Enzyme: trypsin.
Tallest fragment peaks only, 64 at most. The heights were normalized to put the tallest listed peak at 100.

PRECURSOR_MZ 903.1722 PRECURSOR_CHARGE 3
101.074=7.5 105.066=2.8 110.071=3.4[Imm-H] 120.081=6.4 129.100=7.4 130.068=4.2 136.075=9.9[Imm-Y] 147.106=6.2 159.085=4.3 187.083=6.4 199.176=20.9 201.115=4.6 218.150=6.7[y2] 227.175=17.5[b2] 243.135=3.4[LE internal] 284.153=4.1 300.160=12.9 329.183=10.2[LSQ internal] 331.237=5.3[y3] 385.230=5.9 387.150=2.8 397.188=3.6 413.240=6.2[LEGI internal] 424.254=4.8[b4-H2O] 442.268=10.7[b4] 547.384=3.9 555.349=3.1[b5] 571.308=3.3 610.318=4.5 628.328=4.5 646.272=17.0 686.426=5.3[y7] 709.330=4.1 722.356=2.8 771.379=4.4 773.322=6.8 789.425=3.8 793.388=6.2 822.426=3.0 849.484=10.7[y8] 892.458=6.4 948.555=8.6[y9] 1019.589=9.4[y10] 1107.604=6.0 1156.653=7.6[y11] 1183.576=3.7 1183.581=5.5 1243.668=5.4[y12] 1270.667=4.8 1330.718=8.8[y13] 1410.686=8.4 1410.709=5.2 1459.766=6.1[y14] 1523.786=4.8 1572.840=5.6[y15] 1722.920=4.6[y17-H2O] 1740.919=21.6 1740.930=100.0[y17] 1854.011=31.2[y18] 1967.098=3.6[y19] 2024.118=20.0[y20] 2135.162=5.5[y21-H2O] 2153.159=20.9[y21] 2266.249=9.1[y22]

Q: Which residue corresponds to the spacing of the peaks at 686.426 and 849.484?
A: The residue matching the gap of 163.058 is tyrosine (Y), residue mass 163.063.

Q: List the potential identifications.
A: LLSQLEGIIPALESSHAVYGAVQIAK
Assignment confidence: very strong, 99%